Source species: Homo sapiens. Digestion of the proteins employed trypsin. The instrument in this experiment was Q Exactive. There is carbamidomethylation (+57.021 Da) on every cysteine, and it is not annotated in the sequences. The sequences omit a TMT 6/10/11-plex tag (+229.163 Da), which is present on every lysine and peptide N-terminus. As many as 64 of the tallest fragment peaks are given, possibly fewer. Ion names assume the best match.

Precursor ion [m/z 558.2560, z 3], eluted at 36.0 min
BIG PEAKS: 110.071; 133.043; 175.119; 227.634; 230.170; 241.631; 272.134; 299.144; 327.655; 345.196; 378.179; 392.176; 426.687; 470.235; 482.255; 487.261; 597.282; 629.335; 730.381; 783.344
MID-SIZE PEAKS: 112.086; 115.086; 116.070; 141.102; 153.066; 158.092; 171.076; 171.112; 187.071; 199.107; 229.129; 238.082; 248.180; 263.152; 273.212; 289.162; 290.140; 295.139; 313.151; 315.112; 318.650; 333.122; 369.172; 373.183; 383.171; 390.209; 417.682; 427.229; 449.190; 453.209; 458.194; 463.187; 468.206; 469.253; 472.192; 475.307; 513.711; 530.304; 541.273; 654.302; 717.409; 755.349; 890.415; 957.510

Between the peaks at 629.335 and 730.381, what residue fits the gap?
The spacing comes out at 101.046. That corresponds to threonine (T), residue mass 101.048.

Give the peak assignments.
{"y1 +R": 175.119, "y2 +N": 289.162, "y3 +T": 390.209, "y4 +P": 487.261, "y6 +AA": 629.335, "y7 +T": 730.381, "y8 +C": 890.415, "b1 +N[Deamidated]": 345.196, "b2 +H": 482.255, "b2++": 241.631, "b3 +D": 597.282, "b3++": 299.144, "b4 +G": 654.302, "b4++": 327.655, "b5 +E": 783.344, "b5++": 392.176, "b6++ +C": 472.192, "y1-NH3": 158.092, "y2-NH3": 272.134, "y3-NH3": 373.183, "y4-H2O": 469.253, "y4-NH3": 470.235, "y5-NH3": 541.273, "b3-H2O++": 290.140, "b4-H2O++": 318.650, "b5-H2O++": 383.171, "b6-H2O++": 463.187, "b7-H2O++": 513.711, "a5": 755.349, "PT-CO internal": 171.112, "GE internal": 187.071, "PT internal": 199.107, "PTN-H2O internal": 295.139, "PTN internal": 313.151, "CTA-H2O internal": 315.112, "CTA internal": 333.122, "immonium H": 110.071, "immonium R-NH3": 112.086, "immonium C(cam)": 133.043, "whole tag": 230.170}

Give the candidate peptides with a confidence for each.
N[Deamidated]HDGECTAAPTNR - 0.99

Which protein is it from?
Nuclear pore complex protein Nup160 (NUP160, Q12769), residues 1161 to 1173.

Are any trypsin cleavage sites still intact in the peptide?
None were missed.